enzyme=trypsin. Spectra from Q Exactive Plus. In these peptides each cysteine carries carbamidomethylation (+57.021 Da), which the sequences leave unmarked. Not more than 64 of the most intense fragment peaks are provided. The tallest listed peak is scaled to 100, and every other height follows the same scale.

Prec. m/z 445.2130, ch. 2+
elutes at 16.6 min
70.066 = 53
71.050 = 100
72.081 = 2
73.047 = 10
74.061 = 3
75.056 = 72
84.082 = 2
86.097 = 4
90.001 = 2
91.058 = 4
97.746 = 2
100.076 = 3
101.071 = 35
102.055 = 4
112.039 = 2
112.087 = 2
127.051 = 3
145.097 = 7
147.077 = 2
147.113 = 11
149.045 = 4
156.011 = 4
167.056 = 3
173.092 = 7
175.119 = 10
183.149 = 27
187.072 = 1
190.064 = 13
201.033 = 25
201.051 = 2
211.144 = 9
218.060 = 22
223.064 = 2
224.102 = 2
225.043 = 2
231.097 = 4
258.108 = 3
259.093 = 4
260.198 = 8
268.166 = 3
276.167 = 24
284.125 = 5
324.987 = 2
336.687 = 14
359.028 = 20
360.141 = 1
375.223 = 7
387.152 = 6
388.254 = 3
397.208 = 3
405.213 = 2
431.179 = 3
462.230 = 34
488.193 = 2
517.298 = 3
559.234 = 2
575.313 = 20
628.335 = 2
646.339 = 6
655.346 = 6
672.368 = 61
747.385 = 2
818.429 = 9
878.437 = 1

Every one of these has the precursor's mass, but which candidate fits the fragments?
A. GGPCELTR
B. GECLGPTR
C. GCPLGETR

C, which is GCPLGETR. How many b and y ions does each candidate match? 2 for A, 3 for B and 8 for C.

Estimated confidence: almost certain
Peak annotations: 175.119 y1 +R | 276.167 y2 +T | 405.213 y3 +E | 462.230 y4 +G | 575.313 y5 +L | 672.368 y6 +P | 336.687 y6^2+ | 218.060 b2 +GC | 655.346 y6-NH3 | 190.064 a2 | 268.166 int. PLG | 397.208 int. PLGE | 70.066 imm(P) | 74.061 imm(T) | 86.097 imm(L/I) | 102.055 imm(E) | 112.087 imm(R-NH3)